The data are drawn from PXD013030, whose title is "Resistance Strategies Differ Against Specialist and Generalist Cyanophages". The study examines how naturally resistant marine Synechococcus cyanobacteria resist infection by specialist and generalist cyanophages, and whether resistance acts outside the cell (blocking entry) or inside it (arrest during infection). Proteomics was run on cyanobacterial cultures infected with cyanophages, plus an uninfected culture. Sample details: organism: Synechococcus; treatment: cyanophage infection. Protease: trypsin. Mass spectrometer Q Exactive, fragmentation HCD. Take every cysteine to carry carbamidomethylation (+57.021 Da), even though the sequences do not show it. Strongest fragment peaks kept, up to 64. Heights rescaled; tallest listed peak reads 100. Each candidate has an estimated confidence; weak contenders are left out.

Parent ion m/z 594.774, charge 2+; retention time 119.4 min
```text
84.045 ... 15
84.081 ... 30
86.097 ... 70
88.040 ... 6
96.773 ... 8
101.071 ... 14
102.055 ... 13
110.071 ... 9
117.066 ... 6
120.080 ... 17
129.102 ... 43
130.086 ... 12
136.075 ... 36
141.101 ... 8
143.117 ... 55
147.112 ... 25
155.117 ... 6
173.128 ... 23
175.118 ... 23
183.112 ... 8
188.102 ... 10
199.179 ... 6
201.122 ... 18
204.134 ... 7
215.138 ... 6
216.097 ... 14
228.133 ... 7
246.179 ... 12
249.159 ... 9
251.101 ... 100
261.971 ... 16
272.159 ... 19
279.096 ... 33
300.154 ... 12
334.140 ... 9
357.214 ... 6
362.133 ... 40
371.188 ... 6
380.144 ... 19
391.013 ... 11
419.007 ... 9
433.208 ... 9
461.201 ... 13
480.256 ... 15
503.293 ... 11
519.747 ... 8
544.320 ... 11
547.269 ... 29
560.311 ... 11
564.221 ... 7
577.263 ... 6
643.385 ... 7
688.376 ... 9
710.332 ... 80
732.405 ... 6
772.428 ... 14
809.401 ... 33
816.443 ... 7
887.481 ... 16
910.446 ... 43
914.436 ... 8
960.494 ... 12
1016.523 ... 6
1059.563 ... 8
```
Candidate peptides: {"DYTVYGDEVK": "very high"}
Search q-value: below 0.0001
Peaks accounted for: 147.11: y1, 246.18: y2, 547.27: y5, 710.33: y6, 809.40: y7, 910.45: y8, 279.10: b2, 380.14: b3, 129.10: y1-H2O, 130.09: y1-NH3, 357.21: y3-H2O, 362.13: b3-H2O, 461.20: b4-H2O, 88.04: a1, 251.10: a2, 173.13: internal TV-CO, 183.11: internal TV-H2O, 201.12: internal TV, 84.05: imm. E-H2O, 84.08: imm. K-NH3, 102.06: imm. E, 136.08: imm. Y